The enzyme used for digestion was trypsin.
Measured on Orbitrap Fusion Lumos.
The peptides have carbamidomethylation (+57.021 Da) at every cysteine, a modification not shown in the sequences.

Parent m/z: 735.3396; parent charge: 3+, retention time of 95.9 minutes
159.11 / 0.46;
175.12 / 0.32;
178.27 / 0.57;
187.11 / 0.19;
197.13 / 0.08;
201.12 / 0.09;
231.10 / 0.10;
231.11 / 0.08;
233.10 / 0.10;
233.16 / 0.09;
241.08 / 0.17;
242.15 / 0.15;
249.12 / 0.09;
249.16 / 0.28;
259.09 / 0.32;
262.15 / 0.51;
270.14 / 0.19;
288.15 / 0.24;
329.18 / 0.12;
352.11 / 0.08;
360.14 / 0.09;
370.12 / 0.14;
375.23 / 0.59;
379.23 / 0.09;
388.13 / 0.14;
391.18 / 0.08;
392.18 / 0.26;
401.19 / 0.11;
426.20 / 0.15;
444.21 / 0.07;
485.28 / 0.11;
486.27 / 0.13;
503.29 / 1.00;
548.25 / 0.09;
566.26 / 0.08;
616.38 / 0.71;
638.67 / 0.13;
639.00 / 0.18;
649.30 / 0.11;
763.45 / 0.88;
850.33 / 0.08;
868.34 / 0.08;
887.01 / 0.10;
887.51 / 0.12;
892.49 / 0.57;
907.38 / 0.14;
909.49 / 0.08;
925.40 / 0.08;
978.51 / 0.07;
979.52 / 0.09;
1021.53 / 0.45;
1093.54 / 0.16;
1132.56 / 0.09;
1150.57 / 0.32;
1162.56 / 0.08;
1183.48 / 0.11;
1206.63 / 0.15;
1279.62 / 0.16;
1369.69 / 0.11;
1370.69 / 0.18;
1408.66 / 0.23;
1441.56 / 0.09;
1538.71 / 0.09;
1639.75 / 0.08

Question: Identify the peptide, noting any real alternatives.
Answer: SVTMFTEEEEEEFLQLSR [0.99]

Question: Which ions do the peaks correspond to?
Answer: {"175.12": "y1", "262.15": "y2", "375.23": "y3", "503.29": "y4", "616.38": "y5", "763.45": "y6", "892.49": "y7", "1021.53": "y8", "1150.57": "y9", "1279.62": "y10", "1408.66": "y11", "187.11": "b2", "288.15": "b3", "566.26": "b5", "925.40": "b8", "1183.48": "b10", "1441.56": "b12", "485.28": "y4-H2O", "486.27": "y4-NH3", "1132.56": "y9-H2O", "270.14": "b3-H2O", "401.19": "b4-H2O", "548.25": "b5-H2O", "649.30": "b6-H2O", "907.38": "b8-H2O", "159.11": "a2", "201.12": "VT internal", "231.10": "TE internal", "231.11": "FT-H2O internal", "233.10": "TM internal", "241.08": "EE-H2O internal", "242.15": "LQ internal", "249.12": "FT internal", "259.09": "EE internal", "329.18": "QLS internal", "360.14": "TEE internal", "370.12": "EEE-H2O internal", "388.13": "EEE internal"}

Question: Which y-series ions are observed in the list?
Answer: y1, y2, y3, y4, y5, y6, y7, y8, y9, y10 and y11.

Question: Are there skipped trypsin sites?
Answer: No site was missed.

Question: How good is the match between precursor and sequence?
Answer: The m/z calculates to 735.3403, so the error is -1.0 ppm.

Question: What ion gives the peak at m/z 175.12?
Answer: The ion observed at m/z 175.12 is y1. It represents the last residue (R), charge 1+.